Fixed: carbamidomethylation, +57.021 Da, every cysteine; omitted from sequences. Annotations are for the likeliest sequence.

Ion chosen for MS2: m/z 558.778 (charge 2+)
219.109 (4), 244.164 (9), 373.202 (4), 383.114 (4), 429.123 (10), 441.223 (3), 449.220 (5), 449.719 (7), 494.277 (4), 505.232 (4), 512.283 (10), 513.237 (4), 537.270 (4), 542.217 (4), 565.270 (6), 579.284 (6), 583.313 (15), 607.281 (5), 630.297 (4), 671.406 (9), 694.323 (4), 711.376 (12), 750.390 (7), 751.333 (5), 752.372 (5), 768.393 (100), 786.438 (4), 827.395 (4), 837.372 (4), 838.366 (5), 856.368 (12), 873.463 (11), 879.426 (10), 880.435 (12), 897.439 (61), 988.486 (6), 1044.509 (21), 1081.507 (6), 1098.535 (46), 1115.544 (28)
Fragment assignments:
244.16  y2
373.20  y3
429.12  b4-NH3
671.41  y6
786.44  y7
856.37  b8-NH3
873.46  y8
988.49  y9
Leading candidate: QDSDLGKEPK
Assignment confidence: 90%
Mods: none
Formula: C46H77N13O19
Calculated mass: 1115.5459 Da
Cleavages seen: 6 of 9
From protein: Leiomodin-1 (Lmod1, Q8BVA4)
Location: 117-126
Precursor neutral mass: 1115.541 Da

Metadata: The biological material was derived from Mus musculus. The sample: material: sperm from caudal epididymis; time: 8 weeks old; multiplexed genotypes: Tmem232 knockout and wild type. Protein digestion was performed with trypsin. Instrument | timsTOF Pro. Fragment m/z values are singly charged equivalents where a charge could be assigned, and as recorded otherwise.